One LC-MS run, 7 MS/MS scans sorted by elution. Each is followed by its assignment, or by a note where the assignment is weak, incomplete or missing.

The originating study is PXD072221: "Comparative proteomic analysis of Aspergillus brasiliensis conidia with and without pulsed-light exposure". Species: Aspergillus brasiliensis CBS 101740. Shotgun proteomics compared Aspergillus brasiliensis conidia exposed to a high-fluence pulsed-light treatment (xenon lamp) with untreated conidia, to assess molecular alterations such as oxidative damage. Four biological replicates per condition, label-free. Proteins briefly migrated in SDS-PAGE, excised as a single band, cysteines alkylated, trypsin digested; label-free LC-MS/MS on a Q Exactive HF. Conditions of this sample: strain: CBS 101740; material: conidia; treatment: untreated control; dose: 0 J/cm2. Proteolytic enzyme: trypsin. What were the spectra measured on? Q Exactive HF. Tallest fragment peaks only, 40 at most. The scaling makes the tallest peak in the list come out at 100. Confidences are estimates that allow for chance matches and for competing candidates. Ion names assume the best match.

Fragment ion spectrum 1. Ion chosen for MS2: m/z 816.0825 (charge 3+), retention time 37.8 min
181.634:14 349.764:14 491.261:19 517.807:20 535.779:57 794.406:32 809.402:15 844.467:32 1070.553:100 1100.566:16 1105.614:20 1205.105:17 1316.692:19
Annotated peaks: y12 (1316.692); b7 (844.467); b8^2+ (491.261); b18^2+ (1070.553); parent-H2O^3+ (809.402)
Peptide call: IRELNAFHM(+15.99)TENNNIVINSAK with an M+2 precursor [0.35] or IRELNAFHM(+15.99)TENNN(+0.98)IVINSAK with an M+1 precursor [0.05] or IRELNAFHM(+15.99)TEN(+0.98)NNIVINSAK with an M+1 precursor [0.05] or IRELNAFHM(+15.99)TENN(+0.98)NIVINSAK with an M+1 precursor [0.05]
The 1 Da shift has two readings: isotope or deamidation.

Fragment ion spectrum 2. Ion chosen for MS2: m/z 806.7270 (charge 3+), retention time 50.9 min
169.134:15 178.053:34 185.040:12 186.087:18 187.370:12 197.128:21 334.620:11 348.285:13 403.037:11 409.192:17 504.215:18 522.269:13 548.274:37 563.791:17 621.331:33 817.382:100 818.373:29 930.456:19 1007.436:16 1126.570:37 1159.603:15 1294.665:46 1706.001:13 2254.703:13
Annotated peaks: y6 (548.274); y9^2+ (409.192); y10 (930.456); y12 (1126.570); y12^2+ (563.791); y14 (1294.665); internal-VP-CO (169.134); internal-GAG (186.087); internal-VP (197.128)
Peptide call: FASM(+15.99)QSQAASVPAPVLPGN(+0.98)GAGTSR [0.60]

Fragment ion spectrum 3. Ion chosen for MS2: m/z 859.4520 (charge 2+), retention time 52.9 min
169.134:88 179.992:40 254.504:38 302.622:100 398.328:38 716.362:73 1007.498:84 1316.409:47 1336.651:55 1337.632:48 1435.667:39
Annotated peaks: y6 (716.362); y8 (1007.498); y11 (1336.651)
Peptide call: AIPVSELYQGQDIQR with an M+1 precursor [0.60]

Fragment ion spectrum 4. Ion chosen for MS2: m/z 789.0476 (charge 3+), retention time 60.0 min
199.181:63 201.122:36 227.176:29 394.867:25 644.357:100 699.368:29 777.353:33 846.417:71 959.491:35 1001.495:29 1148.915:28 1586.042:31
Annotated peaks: y6 (644.357); y8 (846.417); y9 (959.491); b2 (227.176); b10 (1001.495); a2 (199.181); internal-LS (201.122)
Peptide call: ILSGEEDSLGDTSTLSDPSVVDK with an M+1 precursor [0.60]

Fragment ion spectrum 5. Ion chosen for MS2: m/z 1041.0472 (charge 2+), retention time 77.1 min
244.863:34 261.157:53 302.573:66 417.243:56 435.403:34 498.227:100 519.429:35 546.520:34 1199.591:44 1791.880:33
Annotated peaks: y2 (261.157); y4 (417.243); b4 (498.227); b11 (1199.591)
Peptide call: RPEDPIGGIYTFGFIGVNK with an M+1 precursor [0.60]

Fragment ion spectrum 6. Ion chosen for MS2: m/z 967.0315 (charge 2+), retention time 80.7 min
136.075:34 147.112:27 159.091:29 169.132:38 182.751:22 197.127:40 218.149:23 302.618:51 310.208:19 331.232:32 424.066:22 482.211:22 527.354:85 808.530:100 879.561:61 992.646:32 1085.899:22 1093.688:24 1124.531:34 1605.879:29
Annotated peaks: y1 (147.112); y2 (218.149); y3 (331.232); y5 (527.354); y8 (808.530); y9 (879.561); y10 (992.646); y11 (1093.688); y15 (1605.879); b10 (1124.531); internal-PV-CO (169.132); internal-PV (197.127); imm. W (159.091)
Peptide call: TPQPDWNTIAPALPVLAK with an M+1 precursor [0.99]
Modifications: none
Calculated monoisotopic mass: 1931.0516 Da
Cleavages seen: 9 of 17
From protein: Importin subunit alpha (ASPBRDRAFT_69377, A0A1L9U5E8)

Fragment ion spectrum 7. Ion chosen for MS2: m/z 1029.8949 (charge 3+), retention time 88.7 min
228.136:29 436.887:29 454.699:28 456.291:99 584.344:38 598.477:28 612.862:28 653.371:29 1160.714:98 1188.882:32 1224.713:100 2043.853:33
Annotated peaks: y4 (456.291); y5 (584.344); y11 (1224.713); y11^2+ (612.862); y11-CH4SO (1160.714); internal-LN (228.136)
Peptide call: LTLNNIPSTSDFLSSTGLPLGM(+15.99)ILQPLAR with an M+2 precursor [0.55]